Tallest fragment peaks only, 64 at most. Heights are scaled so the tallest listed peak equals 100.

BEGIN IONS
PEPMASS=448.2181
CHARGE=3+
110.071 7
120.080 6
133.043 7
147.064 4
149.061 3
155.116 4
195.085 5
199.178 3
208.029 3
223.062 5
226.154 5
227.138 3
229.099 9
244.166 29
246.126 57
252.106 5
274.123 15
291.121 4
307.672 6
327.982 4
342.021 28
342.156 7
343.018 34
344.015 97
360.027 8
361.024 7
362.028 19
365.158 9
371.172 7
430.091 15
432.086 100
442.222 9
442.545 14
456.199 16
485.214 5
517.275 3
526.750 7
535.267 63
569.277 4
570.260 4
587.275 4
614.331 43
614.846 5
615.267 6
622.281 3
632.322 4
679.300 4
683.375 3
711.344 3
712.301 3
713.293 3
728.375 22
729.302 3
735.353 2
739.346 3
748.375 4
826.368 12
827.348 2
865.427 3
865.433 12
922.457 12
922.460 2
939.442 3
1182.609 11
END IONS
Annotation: 244.166 = y2 +PK, 517.275 = y4 +C(+57.02)L, 614.331 = y5 +P, 307.672 = y5^2, 728.375 = y6 +N, 865.433 = y7 +H, 922.457 = y8 +G, 535.267 = y9^2 +F, 1182.609 = y10 +L, 274.123 = b2 +C(+57.02)L, 615.267 = b5 +FGH, 729.302 = b6 +N, 365.158 = b6^2, 826.368 = b7 +P, 226.154 = y2-H2O, 227.138 = y2-NH3, 711.344 = y6-NH3, 526.750 = y9-NH3^2, 712.301 = b6-NH3, 133.043 = a1, 246.126 = a2, 587.275 = a5, 442.222 = p-H2O^3, 442.545 = p-NH3^3, 342.156 = internal-FGH, 371.172 = internal-PC(+57.02)L, 456.199 = internal-FGHN, 485.214 = internal-NPC(+57.02)L, 110.071 = immonium H, 120.080 = immonium F
Rank 1: C(+57.02)LFGHNPC(+57.02)LPK
Estimated probability: 99%
Other candidates: nothing close
Precursor mass error: +0.2 ppm
Backbone bonds with an ion: 8 of 10
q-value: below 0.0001
Measured neutral mass: 1341.632 Da

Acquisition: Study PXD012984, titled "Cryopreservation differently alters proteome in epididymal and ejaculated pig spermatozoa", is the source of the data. Organism(s): Sus scrofa domesticus. The study compares the proteome of fresh and frozen-thawed boar spermatozoa taken from the cauda epididymis and from the ejaculate of the same boars, which differ in how well they survive freezing. Four sperm sources (fresh and frozen-thawed, epididymal and ejaculated) were quantified by SWATH with three technical replicates each. The sample: material: spermatozoa. Protease: trypsin. Acquisition was done on TripleTOF 5600.